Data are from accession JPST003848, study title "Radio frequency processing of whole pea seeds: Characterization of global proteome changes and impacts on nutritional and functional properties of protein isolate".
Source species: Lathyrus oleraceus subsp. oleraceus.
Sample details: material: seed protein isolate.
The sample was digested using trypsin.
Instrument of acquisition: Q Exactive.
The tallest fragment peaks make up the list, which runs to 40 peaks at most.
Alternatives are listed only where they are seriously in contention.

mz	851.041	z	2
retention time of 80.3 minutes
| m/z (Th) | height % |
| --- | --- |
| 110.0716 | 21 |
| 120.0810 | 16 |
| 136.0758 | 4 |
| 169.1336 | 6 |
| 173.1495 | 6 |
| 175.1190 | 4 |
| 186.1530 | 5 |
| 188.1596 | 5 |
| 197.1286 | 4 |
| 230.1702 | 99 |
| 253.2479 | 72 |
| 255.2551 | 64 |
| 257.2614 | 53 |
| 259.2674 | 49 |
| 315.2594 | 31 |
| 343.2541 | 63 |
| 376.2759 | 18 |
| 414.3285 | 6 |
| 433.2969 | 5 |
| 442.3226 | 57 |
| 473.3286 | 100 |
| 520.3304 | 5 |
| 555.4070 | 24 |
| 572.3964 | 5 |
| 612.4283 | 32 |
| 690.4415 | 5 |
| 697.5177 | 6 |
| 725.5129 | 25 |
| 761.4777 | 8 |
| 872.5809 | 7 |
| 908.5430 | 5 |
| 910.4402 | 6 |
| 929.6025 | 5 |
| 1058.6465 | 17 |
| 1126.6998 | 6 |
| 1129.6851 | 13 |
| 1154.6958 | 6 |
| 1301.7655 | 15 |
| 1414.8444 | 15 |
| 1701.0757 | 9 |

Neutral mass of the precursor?
1700.067 Da, from (m/z − 1.00728) × 2.

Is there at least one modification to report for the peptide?
Yes, namely a TMT 6/10/11-plex tag on the N-terminus and a TMT 6/10/11-plex tag on K12.

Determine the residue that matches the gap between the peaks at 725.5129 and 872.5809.
Observed 147.0680, residue mass 147.0684, matched to phenylalanine (F).

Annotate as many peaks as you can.
- y1, 376.2759
- y2, 473.3286
- y3, 572.3964
- b1, 343.2541
- b2, 442.3226
- b3, 555.4070
- b4, 612.4283
- b5, 725.5129
- b6, 872.5809
- b7, 929.6025
- b8, 1058.6465
- b9, 1129.6851
- a1, 315.2594
- a2, 414.3285
- a5, 697.5177
- parent, 1701.0757
- VP-CO internal, 169.1336
- VP internal, 197.1286
- imm(F), 120.0810
- tag ion, 230.1702

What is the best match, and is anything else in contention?
1. [+229.1629]-IVIGLFGEAVPK[+229.1629] [confident]

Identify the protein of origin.
Peptidyl-prolyl cis-trans isomerase (KIW84_064279, A0A9D4WB51, Pisum sativum), residues 97 to 108.